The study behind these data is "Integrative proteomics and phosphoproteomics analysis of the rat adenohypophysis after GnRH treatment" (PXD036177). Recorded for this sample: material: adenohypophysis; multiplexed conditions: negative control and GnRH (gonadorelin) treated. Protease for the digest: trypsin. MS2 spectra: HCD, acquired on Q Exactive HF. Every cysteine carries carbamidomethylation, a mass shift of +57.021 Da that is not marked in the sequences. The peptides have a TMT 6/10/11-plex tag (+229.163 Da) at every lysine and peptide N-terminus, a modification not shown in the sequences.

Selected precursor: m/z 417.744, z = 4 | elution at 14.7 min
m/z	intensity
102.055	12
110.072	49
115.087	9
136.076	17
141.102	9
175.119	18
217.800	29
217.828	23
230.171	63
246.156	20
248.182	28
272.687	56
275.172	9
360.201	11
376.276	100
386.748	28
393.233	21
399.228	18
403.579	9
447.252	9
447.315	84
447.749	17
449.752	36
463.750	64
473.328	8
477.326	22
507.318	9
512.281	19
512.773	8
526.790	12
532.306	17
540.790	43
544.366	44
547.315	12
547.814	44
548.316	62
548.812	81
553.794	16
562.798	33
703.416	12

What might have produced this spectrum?
EGRPQEPTPAK - 99%

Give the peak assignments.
[(102.06, "immonium E"), (230.17, "intact tag"), (272.69, "y3++"), (376.28, "y1"), (399.23, "b5++"), (447.32, "y2"), (463.75, "b6++"), (512.28, "b7++"), (544.37, "y3"), (548.81, "y8++"), (553.79, "b8-H2O++"), (562.80, "b8++")]